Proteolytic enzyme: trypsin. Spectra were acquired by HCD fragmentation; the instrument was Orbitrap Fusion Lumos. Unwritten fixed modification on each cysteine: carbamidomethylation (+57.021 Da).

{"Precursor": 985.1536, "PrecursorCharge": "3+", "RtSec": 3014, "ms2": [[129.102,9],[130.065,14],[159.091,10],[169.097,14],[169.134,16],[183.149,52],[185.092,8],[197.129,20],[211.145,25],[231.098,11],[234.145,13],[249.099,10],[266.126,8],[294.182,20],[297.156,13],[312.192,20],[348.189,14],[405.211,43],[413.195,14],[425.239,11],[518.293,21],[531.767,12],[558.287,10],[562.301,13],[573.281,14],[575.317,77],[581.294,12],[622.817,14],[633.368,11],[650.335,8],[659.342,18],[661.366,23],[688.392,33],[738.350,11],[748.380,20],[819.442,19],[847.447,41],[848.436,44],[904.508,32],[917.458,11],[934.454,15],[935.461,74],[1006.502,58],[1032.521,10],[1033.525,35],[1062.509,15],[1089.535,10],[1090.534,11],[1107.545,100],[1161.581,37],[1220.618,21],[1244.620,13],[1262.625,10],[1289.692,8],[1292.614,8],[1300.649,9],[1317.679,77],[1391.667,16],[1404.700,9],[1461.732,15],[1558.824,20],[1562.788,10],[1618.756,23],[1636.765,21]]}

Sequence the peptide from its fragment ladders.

Precursor: m/z 985.1536; charge: 3+; neutral mass: 2952.439 Da.

Reading the y ions from the C-terminus, with water plus a proton (19.018) as the start:
y2 234.145: +215.127 = a mass that would fit K + S
y3 348.189: +114.044 = N
y4 405.211: +57.022 = G
y5 518.293: +113.082 = L/I
y6 575.317: +57.024 = G
y7 688.392: +113.075 = L/I
y8 848.436: +160.044 = C(+57.02)
y9 935.461: +87.025 = S
y10 1006.502: +71.041 = A
y11 1107.545: +101.043 = T
y12 1220.618: +113.073 = L/I
y13 1317.679: +97.061 = P
y14 1404.700: +87.021 = S
y15 1461.732: +57.032 = G
y16 1562.788: +101.056 = T
Last y -> MH+ (whole peptide): 1390.66 = a gap (residues unknown)

The b series goes from the N-terminus, and its starting value is a proton (1.007):
b2 197.129: +196.122 = a mass that would fit P + V
b? 661.366: +464.237 = a gap (residues unknown)
b? 847.447: +186.081 = W
b? 1033.525: +186.078 = W
b? 1161.581: +128.056 = Q
b? 1262.625: +101.044 = T
b? 1391.667: +129.042 = E
b? 1636.765: +245.098 = a mass that would fit M + N

Result: [196.122 Da][464.237 Da]WWQTETGSPLTASCLGLGN[215.127 Da], incomplete where a mass is shown. L = Leu or Ile.

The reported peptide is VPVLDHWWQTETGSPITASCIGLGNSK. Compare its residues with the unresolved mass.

- VP: calculated 196.121, observed 196.122
- VLDH: calculated 464.238, observed 464.237
- SK: calculated 215.127, observed 215.127
Whole peptide: calculated 2952.444 Da, measured 2952.439.

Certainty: firm
Fragment ions:
ion	m/z
y2	234.145
y3	348.189
y4	405.211
y5	518.293
y6	575.317
y7	688.392
y8	848.436
y9	935.461
y10	1006.502
y11	1107.545
y12	1220.618
y13	1317.679
y13 2+	659.342
y14	1404.700
y15	1461.732
y16	1562.788
b2	197.129
b6	661.366
b7	847.447
b8	1033.525
b9	1161.581
b9 2+	581.294
b10	1262.625
b11	1391.667
b14	1636.765
y1-H2O	129.102
y6-NH3	558.287
y9-H2O	917.458
y11-H2O	1089.535
y11-NH3	1090.534
y13-NH3	1300.649
y13-H2O 2+	650.335
b10-H2O	1244.620
b10-H2O 2+	622.817
b12-NH3 2+	738.350
b14-H2O	1618.756
a2	169.134
a6	633.368
internal PI-CO	183.149
internal SP	185.092
internal PI	211.145
internal TE	231.098
internal PIT-H2O	294.182
internal PIT	312.192
internal PVLD	425.239
internal PVLDH	562.301
internal PVLDHW	748.380
imm. W	159.091